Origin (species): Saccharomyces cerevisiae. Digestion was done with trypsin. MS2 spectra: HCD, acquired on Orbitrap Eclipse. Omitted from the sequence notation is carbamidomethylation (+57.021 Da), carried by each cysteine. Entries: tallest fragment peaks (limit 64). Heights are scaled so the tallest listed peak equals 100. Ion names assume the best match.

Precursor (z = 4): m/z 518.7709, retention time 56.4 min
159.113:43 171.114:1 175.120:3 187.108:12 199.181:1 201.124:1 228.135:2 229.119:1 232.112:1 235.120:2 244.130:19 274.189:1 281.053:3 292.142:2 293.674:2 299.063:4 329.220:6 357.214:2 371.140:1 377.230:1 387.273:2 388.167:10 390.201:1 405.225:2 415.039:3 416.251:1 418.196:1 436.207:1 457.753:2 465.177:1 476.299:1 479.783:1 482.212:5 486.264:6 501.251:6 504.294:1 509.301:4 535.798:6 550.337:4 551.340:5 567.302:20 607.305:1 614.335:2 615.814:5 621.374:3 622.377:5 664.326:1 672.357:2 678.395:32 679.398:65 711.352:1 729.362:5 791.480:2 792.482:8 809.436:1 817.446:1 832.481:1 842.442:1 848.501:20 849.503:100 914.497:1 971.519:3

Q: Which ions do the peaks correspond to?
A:
567.30	y5+
388.17	b3+
535.80	y10++
486.26	y9++
501.25	b4+
729.36	b6+
615.81	y11++
175.12	y1+
971.52	y9+
457.75	y8++
672.36	y12++
614.34	b5+
817.45	y7+
842.44	b7+
607.31	y11-NH3++
914.50	y8+
711.35	b6-H2O+
371.14	b3-NH3+

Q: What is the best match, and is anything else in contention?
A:
* CGK[Acetyl]LIDLCVGPHIPHTGR	95%

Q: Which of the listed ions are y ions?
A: y1, y5, y7, y8, y9, y10, y11 and y12.